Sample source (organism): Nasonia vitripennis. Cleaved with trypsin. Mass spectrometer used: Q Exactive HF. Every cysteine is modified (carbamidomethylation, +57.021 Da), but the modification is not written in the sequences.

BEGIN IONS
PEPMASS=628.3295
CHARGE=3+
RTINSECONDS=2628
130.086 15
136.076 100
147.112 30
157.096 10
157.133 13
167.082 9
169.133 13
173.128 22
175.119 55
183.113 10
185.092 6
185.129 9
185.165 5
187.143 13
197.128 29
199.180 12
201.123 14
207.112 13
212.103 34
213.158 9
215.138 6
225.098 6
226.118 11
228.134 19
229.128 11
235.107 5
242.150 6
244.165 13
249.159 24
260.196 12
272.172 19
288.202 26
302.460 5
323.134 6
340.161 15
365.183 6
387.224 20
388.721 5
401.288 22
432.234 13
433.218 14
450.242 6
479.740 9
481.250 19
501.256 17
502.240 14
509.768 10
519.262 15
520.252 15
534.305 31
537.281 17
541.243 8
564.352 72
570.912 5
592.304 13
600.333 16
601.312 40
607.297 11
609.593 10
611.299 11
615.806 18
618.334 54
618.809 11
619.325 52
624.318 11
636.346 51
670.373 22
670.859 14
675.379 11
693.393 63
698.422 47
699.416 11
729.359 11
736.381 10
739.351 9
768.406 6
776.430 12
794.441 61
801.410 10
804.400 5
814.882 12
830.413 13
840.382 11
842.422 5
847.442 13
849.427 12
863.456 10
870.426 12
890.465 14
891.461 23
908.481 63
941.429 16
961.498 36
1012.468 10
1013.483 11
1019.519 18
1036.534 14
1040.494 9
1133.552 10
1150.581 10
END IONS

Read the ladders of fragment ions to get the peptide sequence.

The precursor is at m/z 628.3295, its charge is 3+, and its neutral mass is 1881.967 Da.

y series, read from the C-terminus, starting from water plus a proton (19.018):
y1 175.119: +156.101 = R
y2 288.202: +113.083 = L/I
y3 401.288: +113.086 = L/I
y4 564.352: +163.064 = Y
y5 693.393: +129.041 = E
y6 794.441: +101.048 = T
y7 908.481: +114.040 = N
y8 1036.534: +128.053 = Q
y9 1150.581: +114.047 = N
Beyond the last y ion, up to the whole peptide (MH+): 732.39 = a gap, left open

b series, reading in from the N-terminus, initial value a proton (1.007):
b(n) 450.242: +449.235 = a gap, left open
b(n) 537.281: +87.039 = S
b(n) 636.346: +99.065 = V
b(n) 847.442: +211.096 = a gap that could be N + P

Across the two ladders, b 636.346 to the complement of y 1150.581: 97.05 = P

What the steps support is [gap 449.235]SVPNQNTEYLLR; they leave the rest open. L stands for leucine or isoleucine, which have the same mass.

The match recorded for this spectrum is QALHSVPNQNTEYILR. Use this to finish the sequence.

- QALH: calculated 449.239, observed 449.235
The peptide's calculated mass is 1881.970 Da.

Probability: 99%
Identified fragments: 136.076 -> imm Y | 564.352 -> y4 | 693.393 -> y5 | 908.481 -> y7 | 794.441 -> y6 | 175.119 -> y1 | 618.334 -> b6-H2O | 619.325 -> b6-NH3 | 636.346 -> b6 | 212.103 -> internal PN | 197.128 -> internal VP | 288.202 -> y2 | 891.461 -> y7-NH3 | 401.288 -> y3 | 615.806 -> y10-NH3(2+) | 1019.519 -> y8-NH3 | 537.281 -> b5 | 520.252 -> b5-NH3 | 340.161 -> internal PNQ | 519.262 -> b5-H2O | 433.218 -> b4-NH3 | 890.465 -> y7-H2O | 1036.534 -> y8 | 157.133 -> internal AL-CO | 830.413 -> b8-NH3 | 169.133 -> internal VP-CO | 432.234 -> b4-H2O | 847.442 -> b8 | 776.430 -> y6-H2O | 624.318 -> y10(2+) | 675.379 -> y5-H2O | 1133.552 -> y9-NH3 | 509.768 -> y8-H2O(2+) | 1150.581 -> y9 | 479.740 -> b9-NH3(2+) | 185.129 -> internal AL | 450.242 -> b4 | 225.098 -> internal HS | 388.721 -> y6-H2O(2+)